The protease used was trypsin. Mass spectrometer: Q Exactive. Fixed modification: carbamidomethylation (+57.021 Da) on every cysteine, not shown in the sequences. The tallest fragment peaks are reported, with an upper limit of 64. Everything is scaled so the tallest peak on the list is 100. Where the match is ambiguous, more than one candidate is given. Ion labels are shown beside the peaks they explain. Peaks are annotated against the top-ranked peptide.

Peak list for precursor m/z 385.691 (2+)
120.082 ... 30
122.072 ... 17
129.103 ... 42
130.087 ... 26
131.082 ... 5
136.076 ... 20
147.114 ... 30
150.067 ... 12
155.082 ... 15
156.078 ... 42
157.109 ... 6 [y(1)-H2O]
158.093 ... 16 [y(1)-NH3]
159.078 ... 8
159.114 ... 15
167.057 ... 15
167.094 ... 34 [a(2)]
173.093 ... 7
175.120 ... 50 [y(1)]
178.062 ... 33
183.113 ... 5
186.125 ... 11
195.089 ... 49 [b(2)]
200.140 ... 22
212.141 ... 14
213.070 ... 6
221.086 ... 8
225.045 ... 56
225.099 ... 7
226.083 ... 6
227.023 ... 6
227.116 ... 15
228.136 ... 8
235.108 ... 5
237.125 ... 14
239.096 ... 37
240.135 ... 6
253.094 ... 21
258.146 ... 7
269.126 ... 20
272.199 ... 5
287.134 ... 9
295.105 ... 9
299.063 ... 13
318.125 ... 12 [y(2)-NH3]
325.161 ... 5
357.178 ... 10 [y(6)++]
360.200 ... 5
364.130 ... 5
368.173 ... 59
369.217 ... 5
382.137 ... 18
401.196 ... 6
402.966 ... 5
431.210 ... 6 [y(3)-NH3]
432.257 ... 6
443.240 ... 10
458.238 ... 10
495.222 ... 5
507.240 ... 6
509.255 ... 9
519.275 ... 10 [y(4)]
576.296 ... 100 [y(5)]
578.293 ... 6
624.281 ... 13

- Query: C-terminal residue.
  It is arginine (R).

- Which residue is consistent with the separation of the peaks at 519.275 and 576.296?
  The separation is 57.021, consistent with glycine (G) at residue mass 57.021.

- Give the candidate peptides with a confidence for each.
  GHGALCR
Certainty: 98%

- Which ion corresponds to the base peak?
  m/z 576.296 is identified as y(5), representing the last 5 residues (GALCR), charge 1+.

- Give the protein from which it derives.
  Probable glutamyl endopeptidase, chloroplastic (GEP, Q8VZF3), residues 873 to 879; number of other genes with the same peptide: 4.

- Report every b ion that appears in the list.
  b2.